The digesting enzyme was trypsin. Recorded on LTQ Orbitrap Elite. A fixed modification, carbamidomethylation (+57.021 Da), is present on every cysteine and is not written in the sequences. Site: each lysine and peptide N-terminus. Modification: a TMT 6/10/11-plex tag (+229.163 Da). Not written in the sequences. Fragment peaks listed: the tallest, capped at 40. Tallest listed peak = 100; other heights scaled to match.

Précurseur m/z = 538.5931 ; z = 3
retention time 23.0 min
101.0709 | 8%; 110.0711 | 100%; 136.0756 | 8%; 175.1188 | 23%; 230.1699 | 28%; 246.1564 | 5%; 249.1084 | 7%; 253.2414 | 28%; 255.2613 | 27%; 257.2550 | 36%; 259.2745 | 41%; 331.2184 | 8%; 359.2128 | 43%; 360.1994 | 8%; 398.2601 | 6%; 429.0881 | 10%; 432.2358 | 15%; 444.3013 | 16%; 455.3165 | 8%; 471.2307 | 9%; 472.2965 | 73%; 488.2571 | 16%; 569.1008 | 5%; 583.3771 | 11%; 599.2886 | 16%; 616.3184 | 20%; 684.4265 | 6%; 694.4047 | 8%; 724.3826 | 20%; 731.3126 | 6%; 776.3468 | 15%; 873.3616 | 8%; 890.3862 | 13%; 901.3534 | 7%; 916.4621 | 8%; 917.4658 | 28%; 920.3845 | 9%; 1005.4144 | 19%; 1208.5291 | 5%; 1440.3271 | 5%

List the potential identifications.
{"ELHDNCQQNAR": "99%"}

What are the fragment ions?
m/z 101.0709: imm Q
m/z 110.0711: imm H
m/z 175.1188: y1
m/z 230.1699: whole tag
m/z 246.1564: y2
m/z 331.2184: a1
m/z 359.2128: b1
m/z 360.1994: y3
m/z 444.3013: a2
m/z 471.2307: y4-NH3
m/z 472.2965: b2
m/z 488.2571: y4
m/z 599.2886: y5-NH3
m/z 616.3184: y5
m/z 724.3826: b4
m/z 776.3468: y6
m/z 873.3616: y7-NH3
m/z 890.3862: y7
m/z 1005.4144: y8

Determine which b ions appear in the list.
b1, b2 and b4.

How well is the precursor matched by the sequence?
The mass error is -0.3 ppm, as the calculated m/z is 538.5932.

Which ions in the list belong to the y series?
y1, y2, y3, y4, y5, y6, y7 and y8.

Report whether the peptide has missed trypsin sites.
Count: 0.